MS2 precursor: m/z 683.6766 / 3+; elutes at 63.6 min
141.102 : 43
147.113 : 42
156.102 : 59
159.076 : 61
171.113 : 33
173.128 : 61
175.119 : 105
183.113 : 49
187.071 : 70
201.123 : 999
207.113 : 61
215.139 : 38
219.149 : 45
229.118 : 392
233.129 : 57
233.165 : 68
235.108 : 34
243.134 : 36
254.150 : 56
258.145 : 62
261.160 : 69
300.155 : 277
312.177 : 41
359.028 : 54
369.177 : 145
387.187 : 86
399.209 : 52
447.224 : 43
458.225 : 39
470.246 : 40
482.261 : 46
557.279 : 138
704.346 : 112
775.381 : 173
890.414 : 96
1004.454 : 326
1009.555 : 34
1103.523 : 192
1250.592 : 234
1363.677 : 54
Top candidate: N(deam)IASLGEIFVNDAFSASHR (prob. 0.98)
Calculated monoisotopic mass: 2047.9963 Da; Precursor error: +5.7 ppm; Bonds covered: 15 of 18; Species: Coprothermobacter proteolyticus; Neutral mass: 2048.008 Da
What each peak is:
141.102 : 43 none
147.113 : 42 none
156.102 : 59 none
159.076 : 61 int. AS
171.113 : 33 int. LG
173.128 : 61 none
175.119 : 105 y1
183.113 : 49 none
187.071 : 70 int. GE
201.123 : 999 a2
207.113 : 61 int. FS-CO
215.139 : 38 int. EI-CO
219.149 : 45 none
229.118 : 392 b2
233.129 : 57 none
233.165 : 68 int. IF-CO
235.108 : 34 int. FS
243.134 : 36 int. EI
254.150 : 56 none
258.145 : 62 int. SLG
261.160 : 69 int. IF
300.155 : 277 b3
312.177 : 41 y2
359.028 : 54 none
369.177 : 145 b4-H2O
387.187 : 86 b4
399.209 : 52 y3
447.224 : 43 int. GEIF
458.225 : 39 none
470.246 : 40 y4
482.261 : 46 b5-H2O
557.279 : 138 y5
704.346 : 112 y6
775.381 : 173 y7
890.414 : 96 y8
1004.454 : 326 y9
1009.555 : 34 none
1103.523 : 192 y10
1250.592 : 234 y11
1363.677 : 54 y12

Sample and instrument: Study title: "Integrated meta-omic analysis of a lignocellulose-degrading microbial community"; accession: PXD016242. Conditions of this sample: organism: SEM1b microbial consortium (Ruminiclostridium thermocellum, Coprothermobacter proteolyticus, Methanothermobacter thermautotrophicus and others); material: cells from culture; medium: spruce cellulose medium; time: 23 h. Peptides were generated by digestion with trypsin. MS2 spectra: HCD, acquired on Q Exactive.